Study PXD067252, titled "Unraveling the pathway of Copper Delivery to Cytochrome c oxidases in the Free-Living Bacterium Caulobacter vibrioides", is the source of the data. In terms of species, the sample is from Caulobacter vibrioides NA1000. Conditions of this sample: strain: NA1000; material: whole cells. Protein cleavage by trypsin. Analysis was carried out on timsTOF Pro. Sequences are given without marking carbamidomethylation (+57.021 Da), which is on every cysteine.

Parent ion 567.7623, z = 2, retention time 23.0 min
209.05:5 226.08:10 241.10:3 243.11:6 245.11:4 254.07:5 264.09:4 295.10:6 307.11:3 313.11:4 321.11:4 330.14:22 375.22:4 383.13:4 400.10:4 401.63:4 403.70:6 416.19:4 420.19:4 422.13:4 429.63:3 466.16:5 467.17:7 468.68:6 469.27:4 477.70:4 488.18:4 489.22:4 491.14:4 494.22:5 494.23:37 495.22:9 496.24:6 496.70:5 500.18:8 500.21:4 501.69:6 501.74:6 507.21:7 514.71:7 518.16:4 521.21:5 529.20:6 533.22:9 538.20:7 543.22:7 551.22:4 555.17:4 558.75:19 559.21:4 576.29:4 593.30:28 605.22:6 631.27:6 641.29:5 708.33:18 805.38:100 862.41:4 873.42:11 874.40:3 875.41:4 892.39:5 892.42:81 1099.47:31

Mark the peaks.
226.08  b2-NH3+
243.11  b2+
313.11  b3-NH3+
330.14  b3+
494.23  y4+
501.74  y9-H2O++
593.30  y5+
631.27  internal-PDVGFD
641.29  b6+
708.33  y6+
805.38  y7+
874.40  y8-H2O+
892.42  y8+

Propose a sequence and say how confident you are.
NQSPDVGFDR, probability 0.99

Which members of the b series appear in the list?
b2, b3 and b6.

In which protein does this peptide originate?
Radical SAM superfamily protein (CCNA_01391, A0A0H3C991), residues 61 to 70.

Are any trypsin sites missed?
None present.

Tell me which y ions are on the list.
y4, y5, y6, y7 and y8.